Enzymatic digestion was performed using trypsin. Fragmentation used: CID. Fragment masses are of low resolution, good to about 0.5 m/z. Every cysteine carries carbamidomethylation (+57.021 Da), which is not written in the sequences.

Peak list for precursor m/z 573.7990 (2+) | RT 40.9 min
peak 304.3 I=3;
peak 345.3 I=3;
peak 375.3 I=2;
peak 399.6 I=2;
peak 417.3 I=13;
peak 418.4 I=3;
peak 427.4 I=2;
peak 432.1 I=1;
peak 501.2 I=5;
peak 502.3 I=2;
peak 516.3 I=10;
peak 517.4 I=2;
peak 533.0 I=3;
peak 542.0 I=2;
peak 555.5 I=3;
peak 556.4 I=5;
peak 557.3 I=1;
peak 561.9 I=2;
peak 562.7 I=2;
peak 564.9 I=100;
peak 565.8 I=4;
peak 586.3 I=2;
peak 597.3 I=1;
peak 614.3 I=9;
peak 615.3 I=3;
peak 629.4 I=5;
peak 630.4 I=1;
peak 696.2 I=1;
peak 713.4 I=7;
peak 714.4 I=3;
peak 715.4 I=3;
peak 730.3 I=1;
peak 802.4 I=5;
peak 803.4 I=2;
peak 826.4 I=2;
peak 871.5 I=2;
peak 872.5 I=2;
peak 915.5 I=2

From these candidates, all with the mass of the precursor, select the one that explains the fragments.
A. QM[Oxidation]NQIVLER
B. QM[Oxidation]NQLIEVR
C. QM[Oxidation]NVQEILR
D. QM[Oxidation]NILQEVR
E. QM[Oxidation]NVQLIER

Selected: A, QM[Oxidation]NQIVLER. b and y ions matched: 6 for A, 3 for B, 1 for C, 1 for D and 4 for E.

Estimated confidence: 99%
Peak labels: 304.3 is y2 | 417.3 is y3 | 418.4 is y3 isotope | 501.2 is b4-NH3 | 502.3 is b4-NH3 isotope | 516.3 is y4 | 517.4 is y4 isotope | 564.9 is p-H2O 2+ | 614.3 is b5-NH3 | 615.3 is b5-NH3 isotope | 629.4 is y5 | 630.4 is y5 isotope | 713.4 is b6-NH3 | 714.4 is b6-NH3 isotope | 871.5 is y7 | 872.5 is y7 isotope